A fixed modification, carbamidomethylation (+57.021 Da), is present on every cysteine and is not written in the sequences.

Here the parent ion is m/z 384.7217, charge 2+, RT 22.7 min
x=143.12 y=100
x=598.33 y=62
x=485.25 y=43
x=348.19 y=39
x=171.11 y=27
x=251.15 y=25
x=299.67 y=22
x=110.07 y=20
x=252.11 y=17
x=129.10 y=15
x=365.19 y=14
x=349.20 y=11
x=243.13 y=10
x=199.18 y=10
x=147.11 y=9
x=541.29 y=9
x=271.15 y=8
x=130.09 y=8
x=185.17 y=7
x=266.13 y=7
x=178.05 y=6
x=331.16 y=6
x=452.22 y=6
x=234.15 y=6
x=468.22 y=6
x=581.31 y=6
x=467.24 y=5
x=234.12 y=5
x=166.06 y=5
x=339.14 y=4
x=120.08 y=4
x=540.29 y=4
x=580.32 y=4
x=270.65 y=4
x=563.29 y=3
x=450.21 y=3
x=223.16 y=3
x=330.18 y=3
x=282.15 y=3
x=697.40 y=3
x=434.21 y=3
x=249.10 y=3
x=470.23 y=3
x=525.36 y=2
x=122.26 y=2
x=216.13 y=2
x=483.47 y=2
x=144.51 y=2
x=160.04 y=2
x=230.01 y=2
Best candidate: AVLHNSK
ID confidence: 0.99
Modified residues: none
Formula: C33H57N11O10
Monoisotopic mass: 767.4290 Da
Explained intensity: 82%
Cleavages seen: 6 of 6
Precursor neutral mass: 767.429 Da
Assignments:
147.11	y1
234.15	y2
348.19	y3
485.25	y4
243.13	y4^2
598.33	y5
299.67	y5^2
697.40	y6
171.11	b2
129.10	y1-18
130.09	y1-17
216.13	y2-18
330.18	y3-18
331.16	y3-17
467.24	y4-18
468.22	y4-17
234.12	y4-18^2
580.32	y5-18
581.31	y5-17
143.12	a2
223.16	LH-28 internal
251.15	LH internal
252.11	HN internal
339.14	HNS internal
365.19	LHN internal
452.22	LHNS internal
110.07	imm(H)

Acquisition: Proteins were proteolysed with trypsin. Note that the data were acquired on Q Exactive with HCD fragmentation.